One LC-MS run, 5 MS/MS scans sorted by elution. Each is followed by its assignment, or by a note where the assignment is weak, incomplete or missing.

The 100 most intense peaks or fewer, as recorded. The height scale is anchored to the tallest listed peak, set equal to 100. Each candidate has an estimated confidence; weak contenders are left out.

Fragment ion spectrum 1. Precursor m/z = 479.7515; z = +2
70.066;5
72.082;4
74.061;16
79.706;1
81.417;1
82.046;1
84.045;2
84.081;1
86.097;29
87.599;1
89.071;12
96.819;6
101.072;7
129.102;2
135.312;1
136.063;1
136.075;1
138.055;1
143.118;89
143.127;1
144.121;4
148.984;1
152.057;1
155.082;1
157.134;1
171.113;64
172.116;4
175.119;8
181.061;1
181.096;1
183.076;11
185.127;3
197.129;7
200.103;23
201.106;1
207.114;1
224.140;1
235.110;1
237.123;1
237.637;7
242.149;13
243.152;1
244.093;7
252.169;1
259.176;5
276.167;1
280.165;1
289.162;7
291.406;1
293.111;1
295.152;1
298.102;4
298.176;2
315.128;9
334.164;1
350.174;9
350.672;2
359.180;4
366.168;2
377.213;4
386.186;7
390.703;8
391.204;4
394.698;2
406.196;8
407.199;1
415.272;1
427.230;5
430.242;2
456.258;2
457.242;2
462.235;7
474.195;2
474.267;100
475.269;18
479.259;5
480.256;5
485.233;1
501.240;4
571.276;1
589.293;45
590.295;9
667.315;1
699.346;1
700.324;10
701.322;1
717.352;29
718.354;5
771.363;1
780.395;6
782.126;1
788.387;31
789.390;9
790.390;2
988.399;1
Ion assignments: P immonium at 70.066, T immonium at 74.061, Q-NH3 immonium at 84.045, L/I immonium at 86.097, Q immonium at 101.072, a2 at 143.118, a2 isotope at 144.121, int. LA-CO at 157.134, b2 at 171.113, b2 isotope at 172.116, y1 at 175.119, int. LA at 185.127, int. AQ at 200.103, int. AQ isotope at 201.106, b3-H2O at 224.140, y4^2+ at 237.637, b3 at 242.149, b3 isotope at 243.152, int. QD at 244.093, y2 at 276.167, y5^2+ at 295.152, int. AQD at 315.128, y6-H2O^2+ at 350.174, y6-H2O^2+ isotope at 350.672, y6^2+ at 359.180, y3 at 377.213, y7-NH3^2+ at 386.186, y7^2+ at 394.698, y4-H2O at 456.258, y4-NH3 at 457.242, y4 at 474.267, y4 isotope at 475.269, b5 at 485.233, y5 at 589.293, y5 isotope at 590.295, y6-H2O at 699.346, y6-NH3 at 700.324, y6-NH3 isotope at 701.322, y6 at 717.352, y6 isotope at 718.354, y7-NH3 at 771.363, y7 at 788.387, y7 isotope at 789.390, y7 2nd isotope at 790.390
Peptide: GLAQDPTTR (confident)

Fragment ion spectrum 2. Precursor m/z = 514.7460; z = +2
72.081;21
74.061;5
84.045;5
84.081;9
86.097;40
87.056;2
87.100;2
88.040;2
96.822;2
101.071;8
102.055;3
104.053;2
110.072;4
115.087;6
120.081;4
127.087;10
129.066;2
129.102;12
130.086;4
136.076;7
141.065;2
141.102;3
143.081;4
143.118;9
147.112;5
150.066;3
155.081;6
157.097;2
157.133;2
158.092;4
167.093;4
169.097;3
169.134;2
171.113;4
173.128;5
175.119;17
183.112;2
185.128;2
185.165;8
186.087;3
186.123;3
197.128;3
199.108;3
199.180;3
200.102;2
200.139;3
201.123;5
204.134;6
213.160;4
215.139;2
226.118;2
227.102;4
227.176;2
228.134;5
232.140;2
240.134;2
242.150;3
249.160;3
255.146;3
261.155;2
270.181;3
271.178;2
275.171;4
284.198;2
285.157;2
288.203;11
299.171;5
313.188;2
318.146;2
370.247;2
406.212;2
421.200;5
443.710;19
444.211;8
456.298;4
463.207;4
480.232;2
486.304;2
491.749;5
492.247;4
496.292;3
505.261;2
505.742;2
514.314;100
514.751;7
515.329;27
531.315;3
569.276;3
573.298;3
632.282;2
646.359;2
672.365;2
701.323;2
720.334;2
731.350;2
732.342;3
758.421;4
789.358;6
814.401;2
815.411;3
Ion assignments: K-NH3 immonium at 84.081, M immonium at 104.053, a2 at 115.087, y1-H2O at 129.102, y1-NH3 at 130.086, Y immonium at 136.076, b2 at 143.081, y1 at 147.112, y2-H2O at 200.139, y2-NH3 at 201.123, b3 at 240.134, y3 at 406.212, y7^2+ at 443.710, y7^2+ isotope at 444.211, p-H2O^2+ at 505.742, y4 at 569.276, y5 at 732.342, y6 at 789.358
Peptide: AAPGYYM[Carbamidomethyl]AK (leaning); alternatively AAPGYYMAK[Carbamidomethyl] (doubtful)

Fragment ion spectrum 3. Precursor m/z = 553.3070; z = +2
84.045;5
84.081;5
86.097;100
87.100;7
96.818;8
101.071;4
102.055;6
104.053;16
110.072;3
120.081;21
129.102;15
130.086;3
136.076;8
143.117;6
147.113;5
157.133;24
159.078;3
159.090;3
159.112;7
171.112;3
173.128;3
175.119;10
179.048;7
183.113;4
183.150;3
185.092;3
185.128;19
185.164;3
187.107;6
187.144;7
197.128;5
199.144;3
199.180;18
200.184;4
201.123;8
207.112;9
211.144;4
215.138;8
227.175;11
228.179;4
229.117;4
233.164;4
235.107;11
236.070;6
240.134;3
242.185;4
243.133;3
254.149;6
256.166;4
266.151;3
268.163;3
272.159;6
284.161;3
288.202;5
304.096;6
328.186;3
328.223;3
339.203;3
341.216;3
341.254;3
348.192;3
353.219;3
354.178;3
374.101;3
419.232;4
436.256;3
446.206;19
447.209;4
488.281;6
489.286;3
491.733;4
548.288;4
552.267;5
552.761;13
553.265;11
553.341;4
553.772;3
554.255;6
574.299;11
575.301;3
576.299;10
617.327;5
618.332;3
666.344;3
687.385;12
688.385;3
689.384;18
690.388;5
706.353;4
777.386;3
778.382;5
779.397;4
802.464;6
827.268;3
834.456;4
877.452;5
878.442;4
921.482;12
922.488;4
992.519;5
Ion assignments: K-NH3 immonium at 84.081, L/I immonium at 86.097, L/I immonium isotope at 87.100, F immonium at 120.081, a2 at 157.133, y1 at 179.048, b2 at 185.128, y2 at 236.070, b3-H2O at 254.149, int. PLG at 268.163, b3 at 272.159, int. SFL at 348.192, b4 at 419.232, y4 at 446.206, y4 isotope at 447.209, y5 at 574.299, y5 isotope at 575.301, y6 at 687.385, y6 isotope at 688.385, y7 at 834.456, y8 at 921.482, y8 isotope at 922.488, y9 at 992.519
Peptide: LASFLKPLGC[Carbamidomethyl] (confident)

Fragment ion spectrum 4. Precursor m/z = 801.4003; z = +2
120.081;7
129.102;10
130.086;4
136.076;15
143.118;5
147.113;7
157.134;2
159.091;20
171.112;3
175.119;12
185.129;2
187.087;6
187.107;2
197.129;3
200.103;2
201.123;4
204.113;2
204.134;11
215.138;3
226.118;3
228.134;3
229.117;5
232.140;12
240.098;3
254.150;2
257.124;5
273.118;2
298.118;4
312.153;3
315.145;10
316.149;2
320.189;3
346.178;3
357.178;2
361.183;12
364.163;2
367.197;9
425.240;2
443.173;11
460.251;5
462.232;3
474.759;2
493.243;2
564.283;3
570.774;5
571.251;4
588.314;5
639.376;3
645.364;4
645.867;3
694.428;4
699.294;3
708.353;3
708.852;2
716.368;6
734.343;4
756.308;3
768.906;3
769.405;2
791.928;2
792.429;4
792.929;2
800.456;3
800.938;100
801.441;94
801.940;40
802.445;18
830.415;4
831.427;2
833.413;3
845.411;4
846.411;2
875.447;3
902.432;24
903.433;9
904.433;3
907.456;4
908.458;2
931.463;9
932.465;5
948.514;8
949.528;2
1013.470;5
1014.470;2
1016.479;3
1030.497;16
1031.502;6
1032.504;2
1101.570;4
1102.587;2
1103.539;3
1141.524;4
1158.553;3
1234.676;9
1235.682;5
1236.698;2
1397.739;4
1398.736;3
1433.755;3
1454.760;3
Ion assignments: W immonium at 159.091, y1 at 175.119, a2 at 201.123, b2 at 229.117, y4 at 588.314, y7 at 931.463, y7 isotope at 932.465, y9 at 1101.570
Peptide: VESGQAVN[Deamidated]DLNWLR (leaning)

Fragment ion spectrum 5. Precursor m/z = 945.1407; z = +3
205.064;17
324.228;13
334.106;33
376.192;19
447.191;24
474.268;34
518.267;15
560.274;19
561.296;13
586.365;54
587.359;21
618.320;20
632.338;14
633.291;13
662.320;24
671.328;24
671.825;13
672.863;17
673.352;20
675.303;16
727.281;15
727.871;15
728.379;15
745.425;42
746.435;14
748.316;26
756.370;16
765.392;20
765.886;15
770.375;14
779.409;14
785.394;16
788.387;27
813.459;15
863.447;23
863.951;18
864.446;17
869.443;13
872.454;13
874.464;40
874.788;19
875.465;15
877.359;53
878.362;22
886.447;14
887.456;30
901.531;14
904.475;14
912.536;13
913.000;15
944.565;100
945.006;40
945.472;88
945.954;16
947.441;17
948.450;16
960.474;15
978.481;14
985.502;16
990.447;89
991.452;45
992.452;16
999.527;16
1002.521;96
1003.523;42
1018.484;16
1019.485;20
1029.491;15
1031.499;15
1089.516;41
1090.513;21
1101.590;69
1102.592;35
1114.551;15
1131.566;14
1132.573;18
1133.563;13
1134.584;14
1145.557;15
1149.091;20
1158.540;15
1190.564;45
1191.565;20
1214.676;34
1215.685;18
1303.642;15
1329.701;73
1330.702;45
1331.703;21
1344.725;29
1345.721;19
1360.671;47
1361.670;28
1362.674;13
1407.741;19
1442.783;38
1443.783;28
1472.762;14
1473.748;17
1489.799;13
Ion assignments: y4 at 376.192, y6 at 518.267, y7 at 633.291, b13-H2O^2+ at 671.328, b13-H2O^2+ isotope at 671.825, b14-H2O^2+ at 727.871, b14-H2O^2+ isotope at 728.379, y8 at 748.316, b15-H2O^2+ at 756.370, b15^2+ at 765.392, b15^2+ isotope at 765.886, b7 at 785.394, b17-H2O^2+ at 863.447, b17-H2O^2+ isotope at 863.951, b17-H2O^2+ 2nd isotope at 864.446, b17^2+ at 872.454, y9 at 877.359, y9 isotope at 878.362, b8 at 886.447, b8 isotope at 887.456, y10 at 990.447, y10 isotope at 991.452, y10 2nd isotope at 992.452, b9 at 999.527, y11 at 1089.516, y11 isotope at 1090.513, b10 at 1114.551, y12 at 1190.564, y12 isotope at 1191.565, y13 at 1303.642, y14 at 1360.671, y14 isotope at 1361.670, y14 2nd isotope at 1362.674, b14 at 1472.762, y15 at 1473.748
Peptide: MRP[Oxidation]GDVLTIDGTSIGLTVLEDDAASGGR via the M+1 peak (tentative); alternatively M[Oxidation]RPGDVLTIDGTSIGLTVLEDDAASGGR via the M+1 peak (tentative)

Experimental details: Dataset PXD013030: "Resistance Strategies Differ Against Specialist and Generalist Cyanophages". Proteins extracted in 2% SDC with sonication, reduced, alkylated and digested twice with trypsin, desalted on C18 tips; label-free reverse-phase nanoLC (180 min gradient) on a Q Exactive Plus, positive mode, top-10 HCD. Sample details: organism: Synechococcus; treatment: cyanophage infection. Digestion was done with trypsin. How were the ions fragmented? By HCD.